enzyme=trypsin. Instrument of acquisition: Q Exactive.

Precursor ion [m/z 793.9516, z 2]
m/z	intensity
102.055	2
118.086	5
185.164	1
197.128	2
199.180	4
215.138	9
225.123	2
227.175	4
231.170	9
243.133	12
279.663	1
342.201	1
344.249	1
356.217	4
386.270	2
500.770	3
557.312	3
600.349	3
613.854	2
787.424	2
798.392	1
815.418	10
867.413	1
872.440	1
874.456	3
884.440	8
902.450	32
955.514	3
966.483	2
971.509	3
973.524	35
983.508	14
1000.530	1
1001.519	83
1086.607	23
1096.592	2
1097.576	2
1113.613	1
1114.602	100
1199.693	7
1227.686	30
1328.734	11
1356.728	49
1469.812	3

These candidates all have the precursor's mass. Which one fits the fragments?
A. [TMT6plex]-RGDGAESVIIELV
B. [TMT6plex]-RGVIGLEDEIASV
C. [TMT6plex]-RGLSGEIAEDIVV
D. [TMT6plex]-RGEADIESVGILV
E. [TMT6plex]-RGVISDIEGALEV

A
Per candidate, the matched b and y ions number 10 for A, 3 for B, 3 for C, 8 for D and 4 for E.

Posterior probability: 99%
Labelled peaks: 102.055: imm(E), 118.086: y1, 199.180: int. II-CO, 215.138: int. IE-CO, 225.123: int. IE-H2O, 227.175: int. II, 231.170: y2, 243.133: int. IE, 342.201: y3-H2O, 356.217: int. IIE, 386.270: b1, 787.424: a6, 798.392: b6-NH3, 815.418: b6, 874.456: a7, 884.440: b7-H2O, 902.450: b7, 973.524: a8, 983.508: b8-H2O, 1001.519: b8, 1086.607: a9, 1096.592: b9-H2O, 1097.576: b9-NH3, 1114.602: b9, 1199.693: a10, 1227.686: b10, 1328.734: a11, 1356.728: b11, 1469.812: b12